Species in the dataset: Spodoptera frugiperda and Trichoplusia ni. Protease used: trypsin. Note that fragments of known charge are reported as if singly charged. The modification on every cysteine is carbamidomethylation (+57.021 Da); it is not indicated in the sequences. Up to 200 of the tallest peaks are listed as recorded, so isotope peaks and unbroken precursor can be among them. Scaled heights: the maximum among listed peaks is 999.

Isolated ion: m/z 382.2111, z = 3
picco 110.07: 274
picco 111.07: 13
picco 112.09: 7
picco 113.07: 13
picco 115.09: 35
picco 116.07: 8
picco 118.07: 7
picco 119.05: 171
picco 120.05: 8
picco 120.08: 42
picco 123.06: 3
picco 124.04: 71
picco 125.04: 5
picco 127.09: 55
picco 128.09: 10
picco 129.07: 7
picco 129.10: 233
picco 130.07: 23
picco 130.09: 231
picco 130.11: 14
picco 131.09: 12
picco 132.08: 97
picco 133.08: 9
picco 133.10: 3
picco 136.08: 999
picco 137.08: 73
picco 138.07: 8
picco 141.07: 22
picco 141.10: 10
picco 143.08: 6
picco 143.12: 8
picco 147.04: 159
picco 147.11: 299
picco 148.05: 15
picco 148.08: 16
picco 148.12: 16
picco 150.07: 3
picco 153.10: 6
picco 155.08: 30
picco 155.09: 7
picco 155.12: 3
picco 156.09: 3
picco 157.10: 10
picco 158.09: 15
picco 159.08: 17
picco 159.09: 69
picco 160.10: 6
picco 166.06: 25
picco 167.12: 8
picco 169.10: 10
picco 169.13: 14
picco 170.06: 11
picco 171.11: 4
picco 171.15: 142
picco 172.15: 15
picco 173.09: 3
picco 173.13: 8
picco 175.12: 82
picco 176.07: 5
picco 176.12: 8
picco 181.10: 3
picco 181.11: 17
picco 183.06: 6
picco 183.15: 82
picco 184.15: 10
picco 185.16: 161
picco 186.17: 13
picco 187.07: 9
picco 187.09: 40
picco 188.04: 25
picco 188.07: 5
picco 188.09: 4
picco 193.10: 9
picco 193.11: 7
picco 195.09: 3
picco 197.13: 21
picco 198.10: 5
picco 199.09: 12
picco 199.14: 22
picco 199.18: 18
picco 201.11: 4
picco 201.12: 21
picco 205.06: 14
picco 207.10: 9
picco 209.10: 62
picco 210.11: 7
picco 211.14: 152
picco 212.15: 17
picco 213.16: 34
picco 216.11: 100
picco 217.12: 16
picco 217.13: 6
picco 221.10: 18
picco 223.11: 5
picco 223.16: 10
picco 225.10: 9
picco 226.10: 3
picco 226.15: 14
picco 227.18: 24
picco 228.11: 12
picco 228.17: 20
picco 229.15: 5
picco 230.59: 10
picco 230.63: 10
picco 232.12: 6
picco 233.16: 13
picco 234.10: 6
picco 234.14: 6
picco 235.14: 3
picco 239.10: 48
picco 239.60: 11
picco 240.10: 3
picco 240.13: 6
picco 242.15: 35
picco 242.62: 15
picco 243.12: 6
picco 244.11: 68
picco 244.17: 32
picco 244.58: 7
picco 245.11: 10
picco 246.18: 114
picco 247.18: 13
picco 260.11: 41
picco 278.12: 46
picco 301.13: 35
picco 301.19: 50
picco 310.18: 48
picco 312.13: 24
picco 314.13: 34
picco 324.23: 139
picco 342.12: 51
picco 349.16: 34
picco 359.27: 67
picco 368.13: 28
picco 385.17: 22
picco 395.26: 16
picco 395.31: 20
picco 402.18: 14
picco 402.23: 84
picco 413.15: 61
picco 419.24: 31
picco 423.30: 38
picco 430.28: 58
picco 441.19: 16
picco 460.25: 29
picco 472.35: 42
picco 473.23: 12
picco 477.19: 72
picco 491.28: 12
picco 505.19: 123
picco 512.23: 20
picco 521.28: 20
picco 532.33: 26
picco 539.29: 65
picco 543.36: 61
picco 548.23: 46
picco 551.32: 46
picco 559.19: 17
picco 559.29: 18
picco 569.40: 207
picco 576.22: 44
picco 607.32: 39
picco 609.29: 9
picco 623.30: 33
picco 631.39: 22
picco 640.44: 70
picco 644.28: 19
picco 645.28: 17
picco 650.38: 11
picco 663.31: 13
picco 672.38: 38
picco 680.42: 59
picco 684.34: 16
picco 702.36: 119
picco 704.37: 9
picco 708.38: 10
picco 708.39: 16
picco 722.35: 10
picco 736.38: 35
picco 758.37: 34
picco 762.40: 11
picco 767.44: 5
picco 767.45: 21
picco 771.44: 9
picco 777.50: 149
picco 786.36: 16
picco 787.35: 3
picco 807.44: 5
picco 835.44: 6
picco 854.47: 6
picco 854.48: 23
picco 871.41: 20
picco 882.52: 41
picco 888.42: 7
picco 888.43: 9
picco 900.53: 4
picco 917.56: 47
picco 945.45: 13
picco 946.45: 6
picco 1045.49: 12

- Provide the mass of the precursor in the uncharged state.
  1143.611 Da, the result of (m/z minus 1.00728) times 3.

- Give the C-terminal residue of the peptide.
  Lysine (K).

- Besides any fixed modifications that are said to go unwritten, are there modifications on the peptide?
  Yes. Modification(s): oxidation on M3.

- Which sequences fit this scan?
  YGM(ox)HAPLLVK 99%

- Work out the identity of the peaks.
  147.11: y1, 246.18: y2, 359.27: y3, 472.35: y4, 569.40: y5, 640.44: y6, 777.50: y7, 491.28: y9^2+, 368.13: b3, 505.19: b4, 576.22: b5, 786.36: b7, 129.10: y1-H2O, 130.09: y1-NH3, 228.17: y2-H2O, 229.15: y2-NH3, 512.23: b5-CH4SO, 193.10: a2, 477.19: a4, 548.23: a5, 758.37: a7, 324.23: internal PLL, 342.12: internal GM(ox)H, 419.24: internal HAPL, 423.30: internal PLLV, 110.07: imm(H), 136.08: imm(Y), 111.07: imm(H) iso1, 130.11: y1-H2O iso1, 131.09: y1-NH3 iso1, 137.08: imm(Y) iso1, 148.12: y1 iso1, 247.18: y2 iso1